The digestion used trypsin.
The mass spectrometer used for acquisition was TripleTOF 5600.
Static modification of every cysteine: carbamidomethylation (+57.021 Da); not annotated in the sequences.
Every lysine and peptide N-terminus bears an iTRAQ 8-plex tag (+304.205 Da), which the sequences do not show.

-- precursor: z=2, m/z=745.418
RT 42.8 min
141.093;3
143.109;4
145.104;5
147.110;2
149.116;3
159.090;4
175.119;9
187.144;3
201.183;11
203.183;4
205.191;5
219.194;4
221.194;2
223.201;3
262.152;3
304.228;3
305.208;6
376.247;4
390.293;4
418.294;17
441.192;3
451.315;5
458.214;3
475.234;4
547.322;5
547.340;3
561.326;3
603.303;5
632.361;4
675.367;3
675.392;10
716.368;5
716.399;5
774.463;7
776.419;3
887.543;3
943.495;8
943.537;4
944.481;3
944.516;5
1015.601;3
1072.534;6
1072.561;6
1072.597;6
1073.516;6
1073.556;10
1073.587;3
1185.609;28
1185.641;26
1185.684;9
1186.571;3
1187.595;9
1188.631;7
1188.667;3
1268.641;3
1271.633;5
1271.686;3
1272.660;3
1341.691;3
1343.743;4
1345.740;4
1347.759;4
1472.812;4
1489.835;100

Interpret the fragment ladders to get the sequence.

Charge 2+ and m/z 745.418 put the neutral mass of the precursor at 1488.821 Da.

y ladder, read from the C-terminal end, beginning with water plus a proton (19.018):
y1 175.119: +156.101 = R
y3 475.234: +300.115 = a gap that could be H + Y, or N + W
y4 603.303: +128.069 = Q
y5 716.368: +113.065 = L/I
y7 943.495: +227.127 = a gap that could be A + R, or L/I + N, or Q + V
Final y -> MH+: 546.33 = a gap that could be E + L/I, after taking off the terminal +304.21

Starting from a proton (1.007), the b series reads from the N-terminus:
b1 418.294: +417.287 = L/I with the terminal +304.21
b2 547.340: +129.046 = E
b3 675.392: +128.052 = Q
b4 774.463: +99.071 = V
b5 887.543: +113.080 = L/I
b6 1015.601: +128.058 = Q
What is left from the last b ion to MH+ less water: 456.22 = a gap that this step does not resolve

Partial sequence: LEQVLQ<300.115>R. Any L could be I.

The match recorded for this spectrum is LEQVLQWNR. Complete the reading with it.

300.115 Da is WN, whose residues add up to 300.122.
Whole peptide: calculated 1488.836 Da, measured 1488.821.

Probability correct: 99%
Fragment ions:
m/z 159.090: imm(W)
m/z 175.119: y1
m/z 305.208: tag ion
m/z 390.293: a1
m/z 418.294: b1
m/z 458.214: y3-NH3
m/z 475.234: y3
m/z 547.340: b2
m/z 603.303: y4
m/z 675.392: b3
m/z 716.368: y5
m/z 774.463: b4
m/z 887.543: b5
m/z 943.495: y7
m/z 1015.601: b6
m/z 1072.561: y8
m/z 1489.835: precursor